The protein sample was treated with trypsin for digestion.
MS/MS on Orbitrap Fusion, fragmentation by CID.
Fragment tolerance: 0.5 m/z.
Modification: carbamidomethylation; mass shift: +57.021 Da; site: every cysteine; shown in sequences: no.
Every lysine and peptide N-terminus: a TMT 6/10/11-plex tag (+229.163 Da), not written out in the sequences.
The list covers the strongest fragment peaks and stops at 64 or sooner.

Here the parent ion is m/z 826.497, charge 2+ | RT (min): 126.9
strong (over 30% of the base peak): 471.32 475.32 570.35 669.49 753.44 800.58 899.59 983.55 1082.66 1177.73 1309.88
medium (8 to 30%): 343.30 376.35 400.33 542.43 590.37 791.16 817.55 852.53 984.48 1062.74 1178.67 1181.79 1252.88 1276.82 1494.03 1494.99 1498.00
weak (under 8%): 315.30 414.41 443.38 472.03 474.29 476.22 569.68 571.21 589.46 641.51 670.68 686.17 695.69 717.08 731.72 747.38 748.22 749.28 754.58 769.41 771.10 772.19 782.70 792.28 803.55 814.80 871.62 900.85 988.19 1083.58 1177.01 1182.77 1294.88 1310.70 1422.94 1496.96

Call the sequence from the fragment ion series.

A precursor at m/z 826.497 with charge 2+ means a neutral mass of 1650.979 Da.

From the C-terminus, the y series, with water plus one proton (19.018) as its origin:
y1 376.35: +357.33 = K(+229.16)
y2 475.32: +98.97 = V
y3 590.37: +115.05 = D
y4 753.44: +163.07 = Y
y5 852.53: +99.09 = V
y6 983.55: +131.02 = M
y7 1082.66: +99.11 = V
y8 1181.79: +99.13 = V
y9 1252.88: +71.09 = A
y10 1309.88: +57.00 = G
Interval from the last y ion to the full peptide (MH+): 342.11 = L/I with the terminal +229.16

Series: b; read from: N-terminus; start: a proton (1.007):
b1 343.30: +342.29 = L/I with the terminal +229.16
b2 400.33: +57.03 = G
b3 471.32: +70.99 = A
b4 570.35: +99.03 = V
b5 669.49: +99.14 = V
b6 800.58: +131.09 = M
b7 899.59: +99.01 = V
b8 1062.74: +163.15 = Y
b9 1177.73: +114.99 = D
b10 1276.82: +99.09 = V
MH+ - H2O - last b ion: 357.16 = K(+229.16)

The peptide that matches is IGAVVMVYDVK, with a calculated mass of 1650.978 Da. The ladders do not distinguish L from I.

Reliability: 0.99
Peak labels: 475.32 y2; 1177.73 b9; 669.49 b5; 570.35 b4; 1082.66 y7; 983.55 y6; 800.58 b6; 753.44 y4; 899.59 b7; 1309.88 y10; 471.32 b3; 376.35 y1; 852.53 y5; 1178.67 b9+i; 1181.79 y8; 590.37 y3; 1062.74 b8; 1276.82 b10; 343.30 b1; 400.33 b2; 817.55 precursor-H2O^2; 984.48 y6+i; 1252.88 y9; 542.43 a4; 443.38 a3; 1083.58 y7+i; 315.30 a1; 1310.70 y10+i; 871.62 a7; 754.58 y4+i; 641.51 a5; 670.68 b5+i; 476.22 y2+i; 1182.77 y8+i; 571.21 b4+i